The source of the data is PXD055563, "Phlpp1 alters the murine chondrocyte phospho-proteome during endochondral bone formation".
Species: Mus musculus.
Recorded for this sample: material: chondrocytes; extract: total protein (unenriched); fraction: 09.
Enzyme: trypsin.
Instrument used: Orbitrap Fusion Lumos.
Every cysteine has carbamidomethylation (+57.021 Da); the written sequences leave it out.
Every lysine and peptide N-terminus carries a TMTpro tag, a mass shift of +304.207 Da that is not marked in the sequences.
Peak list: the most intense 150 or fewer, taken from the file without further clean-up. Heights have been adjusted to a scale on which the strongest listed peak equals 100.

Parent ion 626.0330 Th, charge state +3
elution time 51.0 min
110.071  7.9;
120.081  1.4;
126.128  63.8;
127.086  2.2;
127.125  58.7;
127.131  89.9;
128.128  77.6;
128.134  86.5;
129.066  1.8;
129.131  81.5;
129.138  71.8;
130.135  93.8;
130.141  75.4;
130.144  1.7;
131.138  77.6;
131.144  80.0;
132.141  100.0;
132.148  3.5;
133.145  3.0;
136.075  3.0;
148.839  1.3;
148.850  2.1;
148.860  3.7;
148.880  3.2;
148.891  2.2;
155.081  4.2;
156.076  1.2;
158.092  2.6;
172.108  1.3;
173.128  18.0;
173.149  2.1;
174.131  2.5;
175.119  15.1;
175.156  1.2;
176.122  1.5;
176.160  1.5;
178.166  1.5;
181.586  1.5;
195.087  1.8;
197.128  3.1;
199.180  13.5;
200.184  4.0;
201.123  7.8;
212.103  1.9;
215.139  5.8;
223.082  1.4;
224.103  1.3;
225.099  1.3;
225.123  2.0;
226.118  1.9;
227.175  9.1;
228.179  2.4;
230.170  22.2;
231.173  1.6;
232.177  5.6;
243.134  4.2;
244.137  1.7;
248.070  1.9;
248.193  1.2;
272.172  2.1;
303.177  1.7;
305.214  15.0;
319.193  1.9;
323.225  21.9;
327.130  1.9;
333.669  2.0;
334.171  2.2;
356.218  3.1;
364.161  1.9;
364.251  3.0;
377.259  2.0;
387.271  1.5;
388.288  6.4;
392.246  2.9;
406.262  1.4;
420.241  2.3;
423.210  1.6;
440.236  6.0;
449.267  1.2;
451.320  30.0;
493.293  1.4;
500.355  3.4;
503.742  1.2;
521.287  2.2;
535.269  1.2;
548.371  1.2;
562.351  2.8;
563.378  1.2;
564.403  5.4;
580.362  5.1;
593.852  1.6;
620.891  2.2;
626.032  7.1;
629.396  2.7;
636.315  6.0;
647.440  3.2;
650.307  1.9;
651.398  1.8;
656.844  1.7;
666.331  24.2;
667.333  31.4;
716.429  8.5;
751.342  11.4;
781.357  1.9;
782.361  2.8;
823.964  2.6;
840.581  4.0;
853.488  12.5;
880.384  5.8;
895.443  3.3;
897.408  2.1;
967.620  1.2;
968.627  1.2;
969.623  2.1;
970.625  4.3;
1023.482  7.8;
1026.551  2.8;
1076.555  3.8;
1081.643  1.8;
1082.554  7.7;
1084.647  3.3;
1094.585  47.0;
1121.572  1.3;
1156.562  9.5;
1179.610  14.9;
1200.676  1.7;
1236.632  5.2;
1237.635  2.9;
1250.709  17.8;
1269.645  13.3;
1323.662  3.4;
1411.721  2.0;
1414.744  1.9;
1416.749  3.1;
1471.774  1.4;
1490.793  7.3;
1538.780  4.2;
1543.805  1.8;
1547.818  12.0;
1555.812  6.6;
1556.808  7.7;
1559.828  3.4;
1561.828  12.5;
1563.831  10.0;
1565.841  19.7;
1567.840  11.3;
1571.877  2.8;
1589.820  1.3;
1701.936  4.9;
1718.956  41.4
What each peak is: 451.32 = y1 +K, 564.40 = y2 +L, 563.38 = y4^2 +EK, 620.89 = y5^2 +D, 392.25 = b1 +S, 521.29 = b2 +E, 636.32 = b3 +D, 751.34 = b4 +D, 880.38 = b5 +E, 656.84 = b6^2 +K, 364.25 = a1, 493.29 = a2, 626.03 = p^3, 305.21 = intact tag, 126.13 = tag reporter, 127.13 = tag reporter, 127.13 = tag reporter, 128.13 = tag reporter, 128.13 = tag reporter, 129.13 = tag reporter, 129.14 = tag reporter, 130.14 = tag reporter, 130.14 = tag reporter, 130.14 = tag reporter, 131.14 = tag reporter, 131.14 = tag reporter, 132.14 = tag reporter, 132.15 = tag reporter, 133.15 = tag reporter
Candidate sequences:
1. SEDDEKLK - very likely, 90%
Chemical formula: C63[13C]21H141N13[15N]6O27
Intensity explained: 61%
Cleavages seen: 7 of 7
Protein's organism: Mus musculus
Measured neutral mass: 1875.077 Da